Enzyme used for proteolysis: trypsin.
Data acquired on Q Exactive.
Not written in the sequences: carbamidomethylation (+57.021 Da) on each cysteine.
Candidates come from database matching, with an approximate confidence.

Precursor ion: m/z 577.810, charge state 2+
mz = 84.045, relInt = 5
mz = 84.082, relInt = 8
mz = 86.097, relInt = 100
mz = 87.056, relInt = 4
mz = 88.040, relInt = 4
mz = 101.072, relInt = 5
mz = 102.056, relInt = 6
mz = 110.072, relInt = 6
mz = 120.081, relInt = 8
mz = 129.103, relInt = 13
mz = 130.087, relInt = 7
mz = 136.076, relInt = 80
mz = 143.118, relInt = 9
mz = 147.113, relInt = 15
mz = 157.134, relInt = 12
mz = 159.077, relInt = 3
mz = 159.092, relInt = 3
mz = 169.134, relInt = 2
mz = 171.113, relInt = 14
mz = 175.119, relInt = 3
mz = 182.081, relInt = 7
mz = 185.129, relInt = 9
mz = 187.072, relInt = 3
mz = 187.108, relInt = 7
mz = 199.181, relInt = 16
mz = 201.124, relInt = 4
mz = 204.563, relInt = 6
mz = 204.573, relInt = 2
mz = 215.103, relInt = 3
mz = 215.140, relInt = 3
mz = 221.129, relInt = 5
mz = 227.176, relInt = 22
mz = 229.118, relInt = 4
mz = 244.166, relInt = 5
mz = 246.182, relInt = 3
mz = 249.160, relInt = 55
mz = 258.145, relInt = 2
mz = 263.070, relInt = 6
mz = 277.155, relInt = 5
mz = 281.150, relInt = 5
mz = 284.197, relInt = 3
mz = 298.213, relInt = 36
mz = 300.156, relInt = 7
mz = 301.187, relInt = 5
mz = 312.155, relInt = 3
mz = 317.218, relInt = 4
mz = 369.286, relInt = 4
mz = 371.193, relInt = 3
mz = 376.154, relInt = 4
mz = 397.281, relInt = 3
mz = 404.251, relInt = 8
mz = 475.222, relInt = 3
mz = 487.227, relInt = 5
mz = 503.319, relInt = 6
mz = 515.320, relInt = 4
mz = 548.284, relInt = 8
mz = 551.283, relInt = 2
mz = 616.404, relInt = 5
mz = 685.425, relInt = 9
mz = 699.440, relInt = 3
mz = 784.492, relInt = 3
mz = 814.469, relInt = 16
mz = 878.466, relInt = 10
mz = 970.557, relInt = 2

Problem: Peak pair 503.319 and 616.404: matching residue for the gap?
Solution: With a residue mass of 113.084, leucine or isoleucine (L/I) matches the gap of 113.085.

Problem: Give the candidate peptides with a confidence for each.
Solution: YIDM[+15.9949]IVSAVK (0.99)

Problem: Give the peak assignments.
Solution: 84.082 -> K-NH3 immonium | 86.097 -> L/I immonium | 88.040 -> D immonium | 129.103 -> y1-H2O | 130.087 -> y1-NH3 | 136.076 -> Y immonium | 143.118 -> int(AV-CO) | 147.113 -> y1 | 159.077 -> int(SA) | 171.113 -> int(AV) | 187.108 -> int(VS) | 201.124 -> int(ID-CO) | 229.118 -> int(ID) | 246.182 -> y2 | 249.160 -> a2 | 258.145 -> int(VSA) | 263.070 -> int(DM[+15.9949]) | 277.155 -> b2 | 317.218 -> y3 | 376.154 -> int(IDM[+15.9949]) | 404.251 -> y4 | 475.222 -> b4-CH4SO | 503.319 -> y5 | 616.404 -> y6 | 699.440 -> y7-CH4SO | 814.469 -> y8-CH4SO | 878.466 -> y8

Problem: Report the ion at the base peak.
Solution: m/z 86.097 = L/I immonium; the immonium ion of leucine or isoleucine.

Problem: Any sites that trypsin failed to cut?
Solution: Missed cleavages: none.

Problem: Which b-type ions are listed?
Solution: b2.

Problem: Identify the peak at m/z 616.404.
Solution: Ion: y6. m/z: 616.404. Corresponds to the last 6 residues (IVSAVK), charge 1+.